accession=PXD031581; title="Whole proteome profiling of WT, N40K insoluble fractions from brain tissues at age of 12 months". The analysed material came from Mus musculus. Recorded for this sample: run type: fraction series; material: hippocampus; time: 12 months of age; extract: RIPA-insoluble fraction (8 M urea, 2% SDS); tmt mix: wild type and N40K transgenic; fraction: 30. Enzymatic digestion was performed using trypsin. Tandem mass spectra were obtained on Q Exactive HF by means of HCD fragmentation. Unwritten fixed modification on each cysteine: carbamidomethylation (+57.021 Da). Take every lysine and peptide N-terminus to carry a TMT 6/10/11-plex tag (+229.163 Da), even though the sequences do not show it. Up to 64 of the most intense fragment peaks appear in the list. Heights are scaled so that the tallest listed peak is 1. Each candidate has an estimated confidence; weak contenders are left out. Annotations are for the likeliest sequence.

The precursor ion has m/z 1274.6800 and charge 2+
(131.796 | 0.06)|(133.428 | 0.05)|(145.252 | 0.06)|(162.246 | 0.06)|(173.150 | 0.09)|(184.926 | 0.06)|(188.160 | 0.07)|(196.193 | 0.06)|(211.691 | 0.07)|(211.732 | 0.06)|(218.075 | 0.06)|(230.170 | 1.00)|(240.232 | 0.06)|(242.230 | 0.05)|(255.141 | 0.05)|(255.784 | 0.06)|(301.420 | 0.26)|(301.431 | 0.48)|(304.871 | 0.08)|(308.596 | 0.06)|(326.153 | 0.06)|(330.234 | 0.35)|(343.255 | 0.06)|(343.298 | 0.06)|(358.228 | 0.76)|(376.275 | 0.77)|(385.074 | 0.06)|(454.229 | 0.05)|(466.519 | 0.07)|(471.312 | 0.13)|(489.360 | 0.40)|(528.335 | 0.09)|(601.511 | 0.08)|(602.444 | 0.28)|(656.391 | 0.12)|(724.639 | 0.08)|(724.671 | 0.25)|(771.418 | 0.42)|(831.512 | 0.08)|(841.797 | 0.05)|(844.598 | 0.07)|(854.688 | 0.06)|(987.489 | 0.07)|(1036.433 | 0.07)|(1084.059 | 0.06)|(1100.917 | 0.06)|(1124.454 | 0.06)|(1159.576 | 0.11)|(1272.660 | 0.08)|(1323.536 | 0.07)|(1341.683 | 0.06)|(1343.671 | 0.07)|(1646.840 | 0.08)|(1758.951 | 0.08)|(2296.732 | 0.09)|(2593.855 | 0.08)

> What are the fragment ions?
{"y1": 376.275, "y2": 489.360, "y3": 602.444, "y5": 831.512, "b1": 358.228, "b2": 471.312, "b3": 528.335, "b4": 656.391, "b5": 771.418, "b7": 987.489, "b9": 1159.576, "b10": 1272.660, "a1": 330.234, "tag ion": 230.170}

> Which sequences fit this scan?
1. QLGQDESTAITSEQNDILK 99%